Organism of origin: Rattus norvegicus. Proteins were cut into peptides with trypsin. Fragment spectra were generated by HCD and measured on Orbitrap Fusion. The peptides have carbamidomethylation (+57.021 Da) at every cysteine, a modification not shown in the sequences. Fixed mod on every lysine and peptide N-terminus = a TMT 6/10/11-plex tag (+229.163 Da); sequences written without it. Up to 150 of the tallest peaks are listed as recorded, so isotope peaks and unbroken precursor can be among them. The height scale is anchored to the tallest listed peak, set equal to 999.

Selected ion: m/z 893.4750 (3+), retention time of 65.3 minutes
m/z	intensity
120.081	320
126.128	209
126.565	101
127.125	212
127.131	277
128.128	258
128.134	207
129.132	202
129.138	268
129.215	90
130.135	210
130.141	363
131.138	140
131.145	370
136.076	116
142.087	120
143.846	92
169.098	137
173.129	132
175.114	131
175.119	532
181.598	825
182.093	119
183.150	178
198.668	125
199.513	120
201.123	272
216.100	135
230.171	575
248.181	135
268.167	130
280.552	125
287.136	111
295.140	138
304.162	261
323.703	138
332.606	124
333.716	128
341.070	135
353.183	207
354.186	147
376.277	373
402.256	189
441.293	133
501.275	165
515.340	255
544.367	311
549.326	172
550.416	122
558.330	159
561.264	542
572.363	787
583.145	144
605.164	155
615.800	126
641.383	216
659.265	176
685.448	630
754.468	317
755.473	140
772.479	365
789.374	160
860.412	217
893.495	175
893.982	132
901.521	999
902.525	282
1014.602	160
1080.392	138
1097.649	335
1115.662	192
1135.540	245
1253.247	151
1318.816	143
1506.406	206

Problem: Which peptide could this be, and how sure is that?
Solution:
1) TALGISELTVTDLFQAIDQEER (secure)

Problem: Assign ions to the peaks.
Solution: 120.081 F immonium, 126.128 reporter, 127.125 reporter, 127.131 reporter, 128.128 reporter, 128.134 reporter, 129.132 reporter, 129.138 reporter, 130.135 reporter, 130.141 reporter, 131.138 reporter, 131.145 reporter, 173.129 IS-CO internal, 175.119 y1, 201.123 IS internal, 230.171 intact tag, 287.136 y2-NH3, 304.162 y2, 402.256 b2, 515.340 b3, 544.367 a4, 561.264 y4, 572.363 b4, 659.265 y5-NH3, 685.448 b5, 754.468 b6-H2O, 755.473 b6-H2O 13C, 772.479 b6, 789.374 y6, 860.412 y7, 901.521 b7, 902.525 b7 13C, 1014.602 b8, 1097.649 b9-H2O, 1115.662 b9, 1135.540 y9

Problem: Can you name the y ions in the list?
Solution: y1, y2, y4, y6, y7 and y9.